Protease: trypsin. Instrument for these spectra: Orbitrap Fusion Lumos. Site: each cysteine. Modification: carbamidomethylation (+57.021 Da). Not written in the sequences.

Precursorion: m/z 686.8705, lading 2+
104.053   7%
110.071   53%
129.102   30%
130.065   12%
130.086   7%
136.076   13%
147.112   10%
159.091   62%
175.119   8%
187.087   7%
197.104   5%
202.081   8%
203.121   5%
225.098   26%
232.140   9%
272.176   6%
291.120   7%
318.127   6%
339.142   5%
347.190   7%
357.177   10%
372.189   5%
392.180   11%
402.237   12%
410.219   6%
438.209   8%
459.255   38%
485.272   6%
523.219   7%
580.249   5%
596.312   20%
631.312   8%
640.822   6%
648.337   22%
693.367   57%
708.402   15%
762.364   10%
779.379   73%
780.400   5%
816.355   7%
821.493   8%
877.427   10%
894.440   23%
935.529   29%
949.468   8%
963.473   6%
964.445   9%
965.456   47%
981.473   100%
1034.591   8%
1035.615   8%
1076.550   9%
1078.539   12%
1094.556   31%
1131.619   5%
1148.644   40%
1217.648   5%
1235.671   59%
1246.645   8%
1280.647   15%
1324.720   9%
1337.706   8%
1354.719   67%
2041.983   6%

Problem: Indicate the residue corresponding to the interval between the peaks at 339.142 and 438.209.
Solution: That is a gap of 99.067, so it matches valine (V) (residue mass 99.068).

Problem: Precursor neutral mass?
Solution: Applying (m/z − 1.00728) × 2 yields 1371.726 Da.

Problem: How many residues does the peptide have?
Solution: 12 amino acid residues.

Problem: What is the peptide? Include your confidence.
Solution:
- HSNVNLTIFTAR, 0.99

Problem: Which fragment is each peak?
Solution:
110.07 imm H
175.12 y1
197.10 a2
225.10 b2
339.14 b3
438.21 b4
708.40 y6
821.49 y7
935.53 y8
1034.59 y9
1131.62 y10-NH3
1148.64 y10
1235.67 y11

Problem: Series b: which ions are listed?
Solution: b2, b3 and b4.